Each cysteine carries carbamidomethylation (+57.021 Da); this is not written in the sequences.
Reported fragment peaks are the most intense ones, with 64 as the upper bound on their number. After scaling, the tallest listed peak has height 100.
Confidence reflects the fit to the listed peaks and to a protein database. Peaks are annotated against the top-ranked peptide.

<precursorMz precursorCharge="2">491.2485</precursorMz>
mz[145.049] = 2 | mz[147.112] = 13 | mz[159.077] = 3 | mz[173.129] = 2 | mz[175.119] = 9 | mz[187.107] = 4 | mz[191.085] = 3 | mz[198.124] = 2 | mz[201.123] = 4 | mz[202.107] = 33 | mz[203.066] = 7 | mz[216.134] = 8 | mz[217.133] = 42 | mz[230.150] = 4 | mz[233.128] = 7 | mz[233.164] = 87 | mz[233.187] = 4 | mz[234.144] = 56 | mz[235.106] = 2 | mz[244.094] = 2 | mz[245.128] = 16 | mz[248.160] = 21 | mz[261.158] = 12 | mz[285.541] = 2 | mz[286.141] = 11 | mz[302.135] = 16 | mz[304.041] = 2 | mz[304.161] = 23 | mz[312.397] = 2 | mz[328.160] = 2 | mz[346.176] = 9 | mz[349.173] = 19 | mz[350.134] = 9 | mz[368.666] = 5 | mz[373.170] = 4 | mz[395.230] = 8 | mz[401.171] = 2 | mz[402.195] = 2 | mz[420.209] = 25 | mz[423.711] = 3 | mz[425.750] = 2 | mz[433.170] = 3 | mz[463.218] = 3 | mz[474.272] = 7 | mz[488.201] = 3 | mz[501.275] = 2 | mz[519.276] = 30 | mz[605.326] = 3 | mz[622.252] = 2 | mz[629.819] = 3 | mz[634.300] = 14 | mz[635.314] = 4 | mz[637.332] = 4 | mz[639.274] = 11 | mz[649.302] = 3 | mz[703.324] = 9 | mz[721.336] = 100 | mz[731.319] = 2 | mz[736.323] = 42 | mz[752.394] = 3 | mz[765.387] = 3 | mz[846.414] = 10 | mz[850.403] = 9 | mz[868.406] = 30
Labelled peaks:
147.11: y(1) +K
234.14: y(2) +S
349.17: y(3) +D
420.21: y(4) +A
519.28: y(5) +V
634.30: y(6) +D
721.34: y(7) +S
868.41: y(8) +F
261.16: b(2) +LF
463.22: b(4) +SD
216.13: y(2)-H2O
402.20: y(4)-H2O
703.32: y(7)-H2O
233.16: a(2)
203.07: int SD
235.11: int FS
286.14: int DVA
302.14: int SDV
350.13: int FSD
373.17: int SDVA
Proposed peptide: LFSDVADSK (0.99)
Mods: none; Precursor mass error: +1.0 ppm; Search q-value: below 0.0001; Source protein: Uncharacterized protein (Bd1355, Q6MNA5); Protein's organism: Bdellovibrio bacteriovorus; Measured neutral mass: 980.482 Da

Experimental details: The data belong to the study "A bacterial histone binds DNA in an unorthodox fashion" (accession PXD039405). Recorded for this sample: organism: Bdellovibrio bacteriovorus; material: cells; extract: whole cell extract; method: Q Exactive, HCD, 120 min gradient. Cleavage enzyme: trypsin. Dissociation method: HCD.